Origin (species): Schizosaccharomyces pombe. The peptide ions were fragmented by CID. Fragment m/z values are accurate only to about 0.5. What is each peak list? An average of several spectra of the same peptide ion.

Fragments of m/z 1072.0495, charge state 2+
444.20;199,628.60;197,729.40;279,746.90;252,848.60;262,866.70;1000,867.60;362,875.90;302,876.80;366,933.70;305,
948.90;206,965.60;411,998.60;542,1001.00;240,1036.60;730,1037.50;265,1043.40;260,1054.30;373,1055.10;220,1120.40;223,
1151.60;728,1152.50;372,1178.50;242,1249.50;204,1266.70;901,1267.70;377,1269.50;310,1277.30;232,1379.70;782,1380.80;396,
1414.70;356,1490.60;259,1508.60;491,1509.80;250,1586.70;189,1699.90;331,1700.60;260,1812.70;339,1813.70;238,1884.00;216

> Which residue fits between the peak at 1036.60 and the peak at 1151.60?
The gap is 115.00, which matches aspartate (D), residue mass 115.03.

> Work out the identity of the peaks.
y4 = 444.20, y7 +TAI = 729.40, y9 +VH = 965.60, y10 +A = 1036.60, y11 +D = 1151.60, y12 +D = 1266.70, y13 +L = 1379.70, y14 +E = 1508.60, y16^2 +EL = 875.90, y17^2 +D = 933.70, b10 = 1178.50, b12 +VH = 1414.70, b14 +TA = 1586.70, b16 +IL = 1812.70, b17 +A = 1884.00, a11 = 1249.50, y10 13C = 1037.50, y11 13C = 1152.50, y12 13C = 1267.70, y13 13C = 1380.80, b16 13C = 1813.70

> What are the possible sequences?
  YNDELELDDAVHTAILALK - 99%

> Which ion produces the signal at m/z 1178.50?
Peak at m/z 1178.50, assigned b10: the first 10 residues (YNDELELDDA), charge 1+.

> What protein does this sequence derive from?
Probable proteasome subunit alpha type-2 (pre8, O94579), residues 178 to 196.

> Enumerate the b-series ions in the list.
b10, b12, b14, b16 and b17.

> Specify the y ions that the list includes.
y4, y7, y9, y10, y11, y12, y13, y14, y16 and y17.